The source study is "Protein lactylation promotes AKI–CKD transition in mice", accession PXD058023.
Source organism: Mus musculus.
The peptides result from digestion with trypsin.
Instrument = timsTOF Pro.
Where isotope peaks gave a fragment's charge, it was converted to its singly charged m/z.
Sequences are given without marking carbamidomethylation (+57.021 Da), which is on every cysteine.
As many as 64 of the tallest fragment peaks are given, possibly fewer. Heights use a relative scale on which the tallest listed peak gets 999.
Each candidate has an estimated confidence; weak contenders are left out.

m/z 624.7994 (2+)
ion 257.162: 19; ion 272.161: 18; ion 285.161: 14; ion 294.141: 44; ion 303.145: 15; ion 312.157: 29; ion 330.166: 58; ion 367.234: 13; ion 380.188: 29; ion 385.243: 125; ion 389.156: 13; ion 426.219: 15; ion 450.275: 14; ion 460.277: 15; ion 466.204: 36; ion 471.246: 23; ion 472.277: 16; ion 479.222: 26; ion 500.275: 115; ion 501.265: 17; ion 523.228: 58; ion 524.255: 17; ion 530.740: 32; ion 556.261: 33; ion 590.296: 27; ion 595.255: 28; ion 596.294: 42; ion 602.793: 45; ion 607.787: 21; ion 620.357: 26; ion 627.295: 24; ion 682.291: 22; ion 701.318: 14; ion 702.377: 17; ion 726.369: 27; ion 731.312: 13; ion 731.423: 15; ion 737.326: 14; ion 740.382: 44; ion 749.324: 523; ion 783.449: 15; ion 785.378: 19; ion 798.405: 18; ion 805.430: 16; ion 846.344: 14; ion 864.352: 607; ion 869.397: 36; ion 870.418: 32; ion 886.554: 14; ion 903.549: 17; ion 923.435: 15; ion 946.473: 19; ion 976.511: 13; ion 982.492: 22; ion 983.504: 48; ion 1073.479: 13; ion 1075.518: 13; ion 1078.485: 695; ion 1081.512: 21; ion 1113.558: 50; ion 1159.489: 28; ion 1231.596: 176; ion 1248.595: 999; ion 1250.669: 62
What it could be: {"GIK(+86.04)DPEGYFH": "very likely"}
Mods: hydroxyisobutyrylation on K3 | Elemental formula: C58H81N13O18 | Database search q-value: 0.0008 | Protein match: Acyl-coenzyme A synthetase ACSM2, mitochondrial (Acsm2, Q8K0L3) | Position in protein: 449-458 | Organism: Mus musculus | Neutral mass: 1247.584 Da
Assignments: y2 +FH at 303.15, y3 +Y at 466.20, y4 +G at 523.23, y6 +PE at 749.32, y7 +D at 864.35, y8 +K(+86.04) at 1078.49, y9^2 +I at 596.29, b3 +GIK(+86.04) at 385.24, b4 +D at 500.28, b6 +PE at 726.37, y6-H2O at 731.31, y7-H2O at 846.34, y8-H2O^2 at 530.74, b3-H2O at 367.23, b9-H2O at 1075.52, a4 at 472.28, parent at 1248.60, internal K(+86.04)D at 330.17, internal K(+86.04)DPE at 556.26